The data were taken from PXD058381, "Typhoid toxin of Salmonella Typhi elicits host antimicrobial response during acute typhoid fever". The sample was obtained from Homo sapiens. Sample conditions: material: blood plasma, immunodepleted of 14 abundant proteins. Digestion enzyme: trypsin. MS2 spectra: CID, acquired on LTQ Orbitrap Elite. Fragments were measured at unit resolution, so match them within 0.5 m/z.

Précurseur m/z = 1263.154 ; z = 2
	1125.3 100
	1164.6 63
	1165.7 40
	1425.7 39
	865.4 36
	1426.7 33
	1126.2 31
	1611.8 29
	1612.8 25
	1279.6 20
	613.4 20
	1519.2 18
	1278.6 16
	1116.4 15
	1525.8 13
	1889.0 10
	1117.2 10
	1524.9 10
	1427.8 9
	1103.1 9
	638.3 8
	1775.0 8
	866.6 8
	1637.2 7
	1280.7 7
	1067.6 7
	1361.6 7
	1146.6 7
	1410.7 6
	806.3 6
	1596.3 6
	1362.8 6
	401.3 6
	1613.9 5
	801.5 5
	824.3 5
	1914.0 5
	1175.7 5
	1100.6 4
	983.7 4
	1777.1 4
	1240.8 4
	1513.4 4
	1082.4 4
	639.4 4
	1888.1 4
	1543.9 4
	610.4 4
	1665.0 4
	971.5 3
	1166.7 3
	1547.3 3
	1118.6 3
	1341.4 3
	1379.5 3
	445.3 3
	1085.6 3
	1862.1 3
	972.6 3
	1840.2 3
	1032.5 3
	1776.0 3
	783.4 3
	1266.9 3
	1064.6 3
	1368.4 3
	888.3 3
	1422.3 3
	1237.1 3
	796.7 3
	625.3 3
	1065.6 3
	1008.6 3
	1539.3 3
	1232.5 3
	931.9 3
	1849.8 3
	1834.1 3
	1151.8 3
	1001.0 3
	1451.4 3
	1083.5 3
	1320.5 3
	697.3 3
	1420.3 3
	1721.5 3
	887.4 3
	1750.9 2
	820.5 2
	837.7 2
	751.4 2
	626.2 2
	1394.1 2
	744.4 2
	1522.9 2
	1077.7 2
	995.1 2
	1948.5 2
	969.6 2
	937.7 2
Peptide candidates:
#1 YIPYTLYSVFNPSDHDLVLIR (almost certain)
Modified residues: none
Chemical formula: C120H177N27O33
Calculated mass: 2524.3002 Da
Explained intensity: 58%
From protein: Hepatocyte growth factor activator serine protease (HGFAC, Q04756)
Location: 482-502
Measured neutral mass: 2524.293 Da
Matched peaks:
m/z 401.3: y3
m/z 613.4: y5
m/z 865.4: y7
m/z 1067.6: y9
m/z 1164.6: y10
m/z 1278.6: y11
m/z 1425.7: y12
m/z 1524.9: y13
m/z 1611.8: y14
m/z 1775.0: y15
m/z 1888.1: y16
m/z 1125.3: y19^2
m/z 638.3: b5
m/z 751.4: b6
m/z 1100.6: b9
m/z 1361.6: b11
m/z 1146.6: y10-18
m/z 1082.4: b9-18
m/z 610.4: a5
m/z 639.4: b5+i
m/z 866.6: y7+i
m/z 1083.5: b9-18+i
m/z 1165.7: y10+i
m/z 1362.8: b11+i
m/z 1426.7: y12+i
m/z 1612.8: y14+i
m/z 1776.0: y15+i